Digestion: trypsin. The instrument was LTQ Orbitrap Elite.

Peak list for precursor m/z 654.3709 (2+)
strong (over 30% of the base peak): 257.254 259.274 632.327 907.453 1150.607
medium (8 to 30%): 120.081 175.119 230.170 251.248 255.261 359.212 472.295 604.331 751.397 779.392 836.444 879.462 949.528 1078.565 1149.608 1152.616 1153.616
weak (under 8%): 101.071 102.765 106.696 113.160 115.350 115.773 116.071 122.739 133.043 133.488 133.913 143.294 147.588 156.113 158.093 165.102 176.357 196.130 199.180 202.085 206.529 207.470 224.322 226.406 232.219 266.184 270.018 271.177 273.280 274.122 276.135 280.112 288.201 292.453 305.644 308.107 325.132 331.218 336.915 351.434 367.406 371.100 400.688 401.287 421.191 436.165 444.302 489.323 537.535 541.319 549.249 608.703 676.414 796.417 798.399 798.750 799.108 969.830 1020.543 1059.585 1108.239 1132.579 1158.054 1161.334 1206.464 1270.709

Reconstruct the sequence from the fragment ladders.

The uncharged mass of the precursor at m/z 654.3709 (2+) is 1306.727 Da.

y ions: C-terminus first, starting mass water plus a proton (19.018):
y1 175.119: +156.101 = R
y2 288.201: +113.082 = L/I
y3 401.287: +113.086 = L/I
y5 676.414: +275.127 = a gap consistent with F + Q
y6 836.444: +160.030 = C(+57.02)
y7 949.528: +113.084 = L/I
Whole peptide (MH+) minus the last y ion: 358.21 = E with the terminal +229.16

b ions, from the N-terminus, starting at a proton (1.007):
b1 359.212: +358.205 = E with the terminal +229.16
b2 472.295: +113.083 = L/I
b3 632.327: +160.032 = C(+57.02)
b4 779.392: +147.065 = F
b5 907.453: +128.061 = Q
b6 1020.543: +113.090 = L/I
Taking water and the last b ion from MH+ leaves 269.18 = a gap consistent with L/I + R

The peptide matched here is [+229.1629]-ELC[+57.0215]FQILR; its mass is calculated as 1306.727 Da. The mass differences alone cannot distinguish L from I.

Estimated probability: 0.99
Peaks accounted for: 101.07: imm(Q), 120.08: imm(F), 133.04: imm(C(cam)), 158.09: y1-NH3, 175.12: y1, 230.17: cleaved tag, 271.18: y2-NH3, 288.20: y2, 331.22: a1, 359.21: b1, 401.29: y3, 421.19: int. LC[+57.0215]F, 436.17: int. C[+57.0215]FQ, 444.30: a2, 472.30: b2, 549.25: int. LC[+57.0215]FQ, 604.33: a3, 632.33: b3, 676.41: y5, 751.40: a4, 779.39: b4, 836.44: y6, 879.46: a5, 907.45: b5, 949.53: y7, 1020.54: b6